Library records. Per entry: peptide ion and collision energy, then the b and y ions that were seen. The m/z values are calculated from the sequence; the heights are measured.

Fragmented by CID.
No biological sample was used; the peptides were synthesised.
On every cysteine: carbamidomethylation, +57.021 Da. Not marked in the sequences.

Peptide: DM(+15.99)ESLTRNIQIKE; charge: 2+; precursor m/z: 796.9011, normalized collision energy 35
276.155 ... 21 [y(2)]
389.239 ... 12 [y(3)]
482.214 ... 4 [b(8)^2]
517.298 ... 8 [y(4)]
538.756 ... 12 [b(9)^2]
601.349 ... 17 [y(10)^2]
602.785 ... 21 [b(10)^2]
659.327 ... 12 [b(11)^2]
665.870 ... 12 [y(11)^2]
723.375 ... 25 [b(12)^2]
739.388 ... 100 [y(12)^2]
744.425 ... 8 [y(6)]
849.377 ... 8 [b(7)]
900.526 ... 8 [y(7)]
963.420 ... 8 [b(8)]
1001.574 ... 12 [y(8)]
1076.504 ... 38 [b(9)]
1201.690 ... 4 [y(10)]
1204.563 ... 54 [b(10)]
1317.647 ... 79 [b(11)]

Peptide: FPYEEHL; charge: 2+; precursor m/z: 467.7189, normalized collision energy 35
245.128 ... 10 [b(2)]
269.161 ... 2 [y(2)]
345.658 ... 8 [y(5)^2]
394.185 ... 100 [y(6)^2]
398.203 ... 5 [y(3)]
402.172 ... 23 [b(6)^2]
408.192 ... 2 [b(3)]
527.246 ... 5 [y(4)]
537.234 ... 3 [b(4)]
666.277 ... 2 [b(5)]
690.309 ... 41 [y(5)]
787.362 ... 15 [y(6)]
803.336 ... 7 [b(6)]

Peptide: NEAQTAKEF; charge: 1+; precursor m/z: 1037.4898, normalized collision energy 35
315.130 ... 3 [b(3)]
423.224 ... 7 [y(3)]
443.188 ... 4 [b(4)]
494.261 ... 10 [y(4)]
544.236 ... 5 [b(5)]
595.309 ... 13 [y(5)]
615.273 ... 23 [b(6)]
723.367 ... 4 [y(6)]
743.368 ... 8 [b(7)]
794.404 ... 18 [y(7)]
872.411 ... 100 [b(8)]
923.447 ... 2 [y(8)]

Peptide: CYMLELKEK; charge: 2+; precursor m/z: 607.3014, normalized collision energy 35
259.171 ... 1 [y(4)^2]
276.155 ... 8 [y(2)]
324.101 ... 31 [b(2)]
404.250 ... 12 [y(3)]
445.754 ... 3 [y(7)^2]
455.142 ... 48 [b(3)]
517.334 ... 29 [y(4)]
527.286 ... 3 [y(8)^2]
534.249 ... 2 [b(8)^2]
568.226 ... 7 [b(4)]
646.377 ... 37 [y(5)]
697.268 ... 11 [b(5)]
759.461 ... 57 [y(6)]
810.352 ... 9 [b(6)]
890.502 ... 100 [y(7)]
938.447 ... 3 [b(7)]
1053.565 ... 4 [y(8)]
1067.490 ... 15 [b(8)]

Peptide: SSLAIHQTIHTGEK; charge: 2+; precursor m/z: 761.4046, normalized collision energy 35
288.155 ... 13 [b(3)]
333.177 ... 7 [y(3)]
359.193 ... 20 [b(4)]
434.225 ... 27 [y(4)]
472.277 ... 13 [b(5)]
525.770 ... 27 [y(9)^2]
571.283 ... 33 [y(5)]
582.312 ... 27 [y(10)^2]
609.336 ... 27 [b(6)]
617.831 ... 20 [y(11)^2]
674.373 ... 33 [y(12)^2]
684.367 ... 7 [y(6)]
688.352 ... 60 [b(13)^2]
717.889 ... 60 [y(13)^2]
737.394 ... 33 [b(7)]
785.415 ... 40 [y(7)]
838.442 ... 7 [b(8)]
913.474 ... 40 [y(8)]
951.526 ... 13 [b(9)]
1050.533 ... 100 [y(9)]
1088.585 ... 27 [b(10)]
1163.617 ... 20 [y(10)]
1189.632 ... 7 [b(11)]
1234.654 ... 7 [y(11)]

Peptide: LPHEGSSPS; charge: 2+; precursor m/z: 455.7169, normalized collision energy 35
203.103 ... 92 [y(2)]
211.144 ... 4 [b(2)]
290.135 ... 15 [y(3)]
311.153 ... 2 [b(6)^2]
348.203 ... 9 [b(3)]
350.648 ... 2 [y(7)^2]
354.669 ... 2 [b(7)^2]
377.167 ... 5 [y(4)]
399.175 ... 12 [y(8)^2]
403.196 ... 34 [b(8)^2]
434.188 ... 6 [y(5)]
477.246 ... 7 [b(4)]
534.267 ... 2 [b(5)]
563.231 ... 7 [y(6)]
621.299 ... 17 [b(6)]
700.290 ... 4 [y(7)]
708.331 ... 100 [b(7)]
797.342 ... 4 [y(8)]

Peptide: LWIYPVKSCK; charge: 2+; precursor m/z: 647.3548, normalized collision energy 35
300.171 ... 72 [b(2)]
307.143 ... 2 [y(2)]
359.699 ... 8 [y(6)^2]
394.175 ... 8 [y(3)]
413.255 ... 26 [b(3)]
441.231 ... 5 [y(7)^2]
497.773 ... 17 [y(8)^2]
522.270 ... 5 [y(4)]
576.318 ... 7 [b(4)]
590.813 ... 15 [y(9)^2]
621.339 ... 3 [y(5)]
718.392 ... 100 [y(6)]
772.439 ... 2 [b(6)]
881.455 ... 83 [y(7)]
900.534 ... 2 [b(7)]
987.566 ... 3 [b(8)]
994.539 ... 73 [y(8)]
1147.597 ... 3 [b(9)]

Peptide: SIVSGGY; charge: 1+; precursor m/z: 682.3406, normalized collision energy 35
201.123 ... 3 [b(2)]
239.103 ... 15 [y(2)]
296.124 ... 7 [y(3)]
300.192 ... 8 [b(3)]
383.156 ... 83 [y(4)]
387.224 ... 25 [b(4)]
444.245 ... 21 [b(5)]
482.225 ... 92 [y(5)]
501.267 ... 100 [b(6)]
595.309 ... 2 [y(6)]

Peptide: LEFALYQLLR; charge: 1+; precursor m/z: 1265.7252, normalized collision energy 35
390.202 ... 2 [b(3)]
461.239 ... 5 [b(4)]
529.346 ... 9 [y(4)]
574.324 ... 4 [b(5)]
692.409 ... 5 [y(5)]
737.387 ... 6 [b(6)]
805.493 ... 2 [y(6)]
865.445 ... 14 [b(7)]
876.530 ... 5 [y(7)]
978.529 ... 13 [b(8)]
1023.599 ... 100 [y(8)]
1091.614 ... 2 [b(9)]

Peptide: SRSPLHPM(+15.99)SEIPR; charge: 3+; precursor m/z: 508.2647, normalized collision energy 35
175.119 ... 1 [y(1)]
244.140 ... 2 [b(2)]
272.172 ... 4 [y(2)]
331.172 ... 2 [b(3)]
339.688 ... 10 [b(6)^2]
374.687 ... 1 [y(6)^2]
385.256 ... 7 [y(3)]
388.214 ... 2 [b(7)^2]
423.213 ... 100 [y(7)^2]
461.732 ... 4 [b(8)^2]
491.742 ... 2 [y(8)^2]
514.298 ... 3 [y(4)]
541.309 ... 14 [b(5)]
569.769 ... 4 [b(10)^2]
596.811 ... 2 [y(10)^2]
601.330 ... 21 [y(5)]
626.311 ... 6 [b(11)^2]
640.327 ... 8 [y(11)^2]
674.838 ... 2 [b(12)^2]
678.368 ... 69 [b(6)]
748.366 ... 5 [y(6)]
845.419 ... 8 [y(7)]

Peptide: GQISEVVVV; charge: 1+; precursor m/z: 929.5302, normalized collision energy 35
415.292 ... 2 [y(4)]
515.246 ... 3 [b(5)]
614.314 ... 11 [b(6)]
631.366 ... 1 [y(6)]
713.383 ... 46 [b(7)]
812.451 ... 100 [b(8)]